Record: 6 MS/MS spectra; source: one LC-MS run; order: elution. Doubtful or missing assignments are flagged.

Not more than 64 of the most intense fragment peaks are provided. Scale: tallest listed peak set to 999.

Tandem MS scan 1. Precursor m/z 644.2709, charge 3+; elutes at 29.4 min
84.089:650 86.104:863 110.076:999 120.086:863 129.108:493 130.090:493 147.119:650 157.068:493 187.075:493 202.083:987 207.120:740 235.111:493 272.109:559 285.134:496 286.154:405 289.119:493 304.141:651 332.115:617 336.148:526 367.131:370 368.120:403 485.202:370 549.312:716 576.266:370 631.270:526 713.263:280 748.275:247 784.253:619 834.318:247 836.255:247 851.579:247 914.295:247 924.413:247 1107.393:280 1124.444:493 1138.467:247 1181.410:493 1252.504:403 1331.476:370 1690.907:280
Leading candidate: SNSFSFHNDC(cam)GEAMSLK [90%]
Precursor neutral mass: 1929.791 Da
What each peak is:
mz,ion
202.083,b2
549.312,y5
784.253,b14-NH3^2
631.270,y11^2
130.090,y1-NH3
289.119,b3
1124.444,y10
367.131,internal-HND

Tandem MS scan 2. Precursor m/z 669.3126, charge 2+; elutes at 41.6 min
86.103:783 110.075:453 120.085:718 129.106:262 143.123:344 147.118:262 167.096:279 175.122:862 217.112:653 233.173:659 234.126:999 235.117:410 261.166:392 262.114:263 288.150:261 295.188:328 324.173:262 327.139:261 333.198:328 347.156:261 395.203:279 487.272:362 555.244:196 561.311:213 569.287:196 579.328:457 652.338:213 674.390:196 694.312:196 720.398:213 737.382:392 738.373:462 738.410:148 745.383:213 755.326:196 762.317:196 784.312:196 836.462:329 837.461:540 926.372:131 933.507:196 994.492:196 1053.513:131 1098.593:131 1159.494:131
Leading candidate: none found
Precursor neutral mass: 1336.611 Da

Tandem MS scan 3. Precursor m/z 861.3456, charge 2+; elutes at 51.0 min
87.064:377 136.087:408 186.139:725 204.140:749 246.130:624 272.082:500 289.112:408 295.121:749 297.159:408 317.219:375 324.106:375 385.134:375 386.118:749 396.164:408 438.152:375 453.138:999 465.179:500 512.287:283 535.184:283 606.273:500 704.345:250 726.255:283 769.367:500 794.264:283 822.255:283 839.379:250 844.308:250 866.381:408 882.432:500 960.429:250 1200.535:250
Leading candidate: QC(cam)NYNC(cam)IYC(cam)ELGK [90%]
Protein's organism: Helicobacter pylori; Precursor neutral mass: 1720.677 Da
What each peak is:
mz,ion
453.138,internal-YC(cam)E
204.140,y2
386.118,b3-NH3
606.273,y5
769.367,y6
882.432,y7
317.219,y3
385.134,b3-H2O
822.255,b6-H2O

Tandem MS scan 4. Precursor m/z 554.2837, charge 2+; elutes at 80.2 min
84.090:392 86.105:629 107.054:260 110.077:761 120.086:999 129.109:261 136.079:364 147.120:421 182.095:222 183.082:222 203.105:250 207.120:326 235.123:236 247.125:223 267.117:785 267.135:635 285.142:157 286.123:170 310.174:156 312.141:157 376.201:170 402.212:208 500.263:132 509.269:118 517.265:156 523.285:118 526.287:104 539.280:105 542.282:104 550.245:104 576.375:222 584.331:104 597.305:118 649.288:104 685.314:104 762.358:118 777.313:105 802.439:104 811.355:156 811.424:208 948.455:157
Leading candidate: unassigned
Precursor neutral mass: 1106.553 Da

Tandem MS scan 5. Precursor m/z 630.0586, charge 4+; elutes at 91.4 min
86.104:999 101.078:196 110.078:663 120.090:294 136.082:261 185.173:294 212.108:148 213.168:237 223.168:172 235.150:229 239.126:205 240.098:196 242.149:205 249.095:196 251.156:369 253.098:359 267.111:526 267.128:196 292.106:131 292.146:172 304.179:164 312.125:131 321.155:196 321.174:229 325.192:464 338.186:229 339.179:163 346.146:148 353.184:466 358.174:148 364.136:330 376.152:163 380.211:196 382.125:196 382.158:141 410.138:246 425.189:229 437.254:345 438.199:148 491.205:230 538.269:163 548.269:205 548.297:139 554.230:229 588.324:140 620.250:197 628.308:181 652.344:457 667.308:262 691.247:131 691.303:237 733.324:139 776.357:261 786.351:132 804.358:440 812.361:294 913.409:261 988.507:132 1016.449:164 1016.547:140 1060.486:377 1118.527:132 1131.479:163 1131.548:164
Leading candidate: EGALVLATHDEHLAFTC(cam)SQVYR [90%]
Precursor neutral mass: 2516.205 Da
What each peak is:
mz,ion
353.184,b4-H2O
652.344,y5
804.358,y13-H2O^2
1060.486,y8
437.254,y3
812.361,y6
913.409,y7
338.186,y2
242.149,internal-GAL
548.269,y4-NH3
240.098,b3-H2O
321.155,y2-NH3
628.308,b12-H2O^2
1131.548,y9
1118.527,b11-H2O

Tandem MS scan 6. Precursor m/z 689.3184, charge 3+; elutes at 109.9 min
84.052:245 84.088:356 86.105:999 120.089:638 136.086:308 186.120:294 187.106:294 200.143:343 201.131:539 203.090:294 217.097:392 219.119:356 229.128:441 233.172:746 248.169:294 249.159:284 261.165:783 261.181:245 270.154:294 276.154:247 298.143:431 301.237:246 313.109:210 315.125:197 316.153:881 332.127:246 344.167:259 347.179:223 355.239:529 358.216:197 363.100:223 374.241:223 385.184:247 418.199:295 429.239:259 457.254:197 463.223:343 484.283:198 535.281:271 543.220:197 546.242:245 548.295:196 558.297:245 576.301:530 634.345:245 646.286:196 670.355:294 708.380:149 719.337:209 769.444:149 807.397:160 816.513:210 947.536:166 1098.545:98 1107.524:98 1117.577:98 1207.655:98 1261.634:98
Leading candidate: no confident match
Precursor neutral mass: 2064.933 Da

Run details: Recorded for this sample: organism: Helicobacter pylori. Peptides were generated by digestion with trypsin.